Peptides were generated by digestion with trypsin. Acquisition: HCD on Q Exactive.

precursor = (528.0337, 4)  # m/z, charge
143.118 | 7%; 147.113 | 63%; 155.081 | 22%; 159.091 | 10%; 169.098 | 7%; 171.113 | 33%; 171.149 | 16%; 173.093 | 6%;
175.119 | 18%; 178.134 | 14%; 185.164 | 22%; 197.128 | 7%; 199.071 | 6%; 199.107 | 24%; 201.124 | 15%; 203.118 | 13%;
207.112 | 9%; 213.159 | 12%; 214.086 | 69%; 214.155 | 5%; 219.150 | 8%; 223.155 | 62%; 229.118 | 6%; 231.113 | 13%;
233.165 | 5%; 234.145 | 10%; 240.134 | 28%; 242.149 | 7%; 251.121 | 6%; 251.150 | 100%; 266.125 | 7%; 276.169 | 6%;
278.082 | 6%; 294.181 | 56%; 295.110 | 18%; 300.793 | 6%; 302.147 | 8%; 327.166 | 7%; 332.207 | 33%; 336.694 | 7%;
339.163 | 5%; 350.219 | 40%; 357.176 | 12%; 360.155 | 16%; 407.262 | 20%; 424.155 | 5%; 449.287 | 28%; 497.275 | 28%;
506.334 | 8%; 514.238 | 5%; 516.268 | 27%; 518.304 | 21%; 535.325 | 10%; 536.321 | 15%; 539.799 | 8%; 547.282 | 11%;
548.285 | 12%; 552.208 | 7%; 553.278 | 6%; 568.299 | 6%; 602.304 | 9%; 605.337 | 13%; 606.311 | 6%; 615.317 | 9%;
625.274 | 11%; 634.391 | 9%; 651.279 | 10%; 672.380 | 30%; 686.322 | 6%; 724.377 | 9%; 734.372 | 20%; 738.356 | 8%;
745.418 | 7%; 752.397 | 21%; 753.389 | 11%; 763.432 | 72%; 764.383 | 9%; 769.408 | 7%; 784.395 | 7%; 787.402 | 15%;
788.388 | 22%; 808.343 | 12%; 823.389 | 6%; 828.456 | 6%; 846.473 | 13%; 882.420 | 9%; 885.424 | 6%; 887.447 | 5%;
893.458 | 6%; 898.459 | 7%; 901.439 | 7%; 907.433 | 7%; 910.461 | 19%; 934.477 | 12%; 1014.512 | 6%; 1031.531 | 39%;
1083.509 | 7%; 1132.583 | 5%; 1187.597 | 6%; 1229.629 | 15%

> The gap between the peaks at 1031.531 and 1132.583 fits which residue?
Between the peaks lies a gap of 101.052, matching threonine (T), for which the residue mass is 101.048.

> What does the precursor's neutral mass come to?
First m/z − 1.00728, then × 4: 2108.106 Da.

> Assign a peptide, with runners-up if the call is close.
HLVVSSEKPTPFDHQLFK
ID confidence: 0.99

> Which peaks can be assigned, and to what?
147.11  y1+
294.18  y2+
407.26  y3+
535.33  y4+
672.38  y5+
336.69  y5++
787.40  y6+
934.48  y7+
1031.53  y8+
516.27  y8++
1132.58  y9+
1229.63  y10+
615.32  y10++
251.15  b2+
350.22  b3+
449.29  b4+
536.32  b5+
752.40  b7+
539.80  b10++
276.17  y2-H2O+
769.41  y6-H2O+
1014.51  y8-NH3+
606.31  y10-H2O++
332.21  b3-H2O+
518.30  b5-H2O+
605.34  b6-H2O+
223.16  a2+
171.11  internal PT-CO
185.16  internal LV-CO
199.11  internal PT
213.16  internal LV
214.16  internal QL-CO
242.15  internal QL
266.13  internal HQ
360.16  internal PFD
625.27  internal PFDHQ
738.36  internal PFDHQL

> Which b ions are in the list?
b2, b3, b4, b5, b7 and b10.

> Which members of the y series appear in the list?
y1, y2, y3, y4, y5, y6, y7, y8, y9 and y10.

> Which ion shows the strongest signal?
m/z 251.150: b2+, the first 2 residues (HL), charge 1+.

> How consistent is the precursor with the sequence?
m/z (calc) = 528.0336; error = +0.1 ppm.